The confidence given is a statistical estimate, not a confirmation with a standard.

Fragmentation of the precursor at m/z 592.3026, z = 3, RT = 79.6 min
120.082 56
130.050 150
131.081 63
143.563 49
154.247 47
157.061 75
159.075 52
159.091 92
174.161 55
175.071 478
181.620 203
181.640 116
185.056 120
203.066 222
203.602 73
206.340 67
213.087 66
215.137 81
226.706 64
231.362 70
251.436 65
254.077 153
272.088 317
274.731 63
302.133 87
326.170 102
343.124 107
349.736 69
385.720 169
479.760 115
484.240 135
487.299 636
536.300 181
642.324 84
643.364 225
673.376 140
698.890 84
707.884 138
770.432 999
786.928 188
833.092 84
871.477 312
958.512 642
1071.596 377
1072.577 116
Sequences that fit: {"DSSAETLLSTPWPSRK": "99%"}
Modified residues: none
Elemental formula: C77H123N21O27
Theoretical neutral mass: 1773.8897 Da
Precursor error: -2.1 ppm
Matched intensity: 75%
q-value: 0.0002
Neutral mass: 1773.886 Da
Peaks accounted for: y4 = 487.299, y5 = 673.376, y6 = 770.432, y6^2 = 385.720, y7 = 871.477, y8 = 958.512, y8^2 = 479.760, y9 = 1071.596, y9^2 = 536.300, y11^2 = 643.364, y12^2 = 707.884, y14^2 = 786.928, b2 = 203.066, y12-H2O^2 = 698.890, b2-H2O = 185.056, b3-H2O = 272.088, b4-H2O = 343.124, a2 = 175.071, SA-CO internal = 131.081, SA internal = 159.075, TL internal = 215.137, AET internal = 302.133, Imm-W = 159.091

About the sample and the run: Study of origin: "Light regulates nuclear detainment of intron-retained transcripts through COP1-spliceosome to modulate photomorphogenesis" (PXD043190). This sample is of Arabidopsis thaliana origin. Experimental condition: genotype: DCS3 overexpression (HA tag); treatment: immunoprecipitation bait DCS3 (HA tag). The protein sample was treated with trypsin for digestion. Which instrument and fragmentation? Orbitrap Fusion and HCD.